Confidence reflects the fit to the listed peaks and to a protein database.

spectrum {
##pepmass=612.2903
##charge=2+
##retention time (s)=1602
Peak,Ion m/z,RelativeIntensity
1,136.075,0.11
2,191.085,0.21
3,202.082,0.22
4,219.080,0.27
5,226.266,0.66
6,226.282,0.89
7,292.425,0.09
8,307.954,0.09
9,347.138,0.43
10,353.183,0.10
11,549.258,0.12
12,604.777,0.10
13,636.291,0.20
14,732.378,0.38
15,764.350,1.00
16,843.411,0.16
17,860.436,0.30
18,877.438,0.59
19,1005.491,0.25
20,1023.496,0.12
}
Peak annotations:
* 549.258 = y5+
* 636.291 = y6+
* 764.350 = y8+
* 877.438 = y9+
* 1005.491 = y10+
* 219.080 = b2+
* 347.138 = b3+
* 191.085 = a2+
Leading candidate: M[+15.9949]AQIGASSAESR
Assignment confidence: 0.90
Also possible: none
Elemental formula: C47H82N16O20S; Calculated monoisotopic mass: 1222.5612 Da; Mass error: +4.0 ppm; Explained intensity: 49%; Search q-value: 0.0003; Source protein: ABC transporter domain-containing protein (CHLRE_01g034950v5, A0A2K3E754); Protein positions: 306-317

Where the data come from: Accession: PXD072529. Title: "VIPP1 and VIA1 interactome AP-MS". The study's record names Synechocystis sp. PCC 6803 and Chlamydomonas reinhardtii. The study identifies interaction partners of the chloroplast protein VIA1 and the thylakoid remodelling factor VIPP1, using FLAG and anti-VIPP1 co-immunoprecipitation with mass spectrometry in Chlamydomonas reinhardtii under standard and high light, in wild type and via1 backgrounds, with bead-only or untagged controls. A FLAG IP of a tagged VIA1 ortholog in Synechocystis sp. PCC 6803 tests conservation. Recorded for this sample: extract: co-immunoprecipitation eluate, in-gel trypsin digest. Peptides were produced with trypsin as the protease. Note that fragmentation was by HCD.